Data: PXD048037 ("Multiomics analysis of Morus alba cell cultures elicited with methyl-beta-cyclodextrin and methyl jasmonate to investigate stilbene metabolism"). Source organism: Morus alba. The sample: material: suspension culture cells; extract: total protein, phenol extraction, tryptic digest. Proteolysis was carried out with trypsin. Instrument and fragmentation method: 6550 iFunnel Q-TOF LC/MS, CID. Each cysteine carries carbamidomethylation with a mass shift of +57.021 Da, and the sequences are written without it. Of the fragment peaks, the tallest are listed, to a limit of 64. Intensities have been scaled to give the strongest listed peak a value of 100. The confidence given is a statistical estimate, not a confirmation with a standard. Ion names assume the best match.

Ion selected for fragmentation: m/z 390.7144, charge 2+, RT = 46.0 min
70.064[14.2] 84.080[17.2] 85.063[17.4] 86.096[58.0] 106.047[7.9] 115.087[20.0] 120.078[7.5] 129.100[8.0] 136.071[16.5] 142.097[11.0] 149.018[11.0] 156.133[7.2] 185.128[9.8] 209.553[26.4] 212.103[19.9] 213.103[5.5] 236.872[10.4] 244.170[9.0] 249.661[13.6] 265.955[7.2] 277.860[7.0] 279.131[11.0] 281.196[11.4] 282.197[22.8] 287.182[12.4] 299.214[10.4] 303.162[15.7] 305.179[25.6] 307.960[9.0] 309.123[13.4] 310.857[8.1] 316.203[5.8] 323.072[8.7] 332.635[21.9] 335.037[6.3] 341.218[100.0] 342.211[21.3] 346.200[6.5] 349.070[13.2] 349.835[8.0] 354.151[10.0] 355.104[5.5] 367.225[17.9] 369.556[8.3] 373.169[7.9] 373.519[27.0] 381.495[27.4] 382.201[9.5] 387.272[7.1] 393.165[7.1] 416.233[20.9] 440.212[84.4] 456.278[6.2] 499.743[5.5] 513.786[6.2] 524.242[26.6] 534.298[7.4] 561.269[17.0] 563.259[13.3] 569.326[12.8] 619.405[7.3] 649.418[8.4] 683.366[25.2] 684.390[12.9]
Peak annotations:
y2	244.170
y3	341.218
y5	569.326
y6	683.366
b2	212.103
b4	440.212
precursor-NH3^2	382.201
imm P	70.064
imm K-NH3	84.080
imm L/I	86.096
Sequence: PNLDPPK (85%)
Mods: none
Mass error: -4.5 ppm
Backbone bonds with an ion: 4 of 6
Cleavage: one end was not made by the enzyme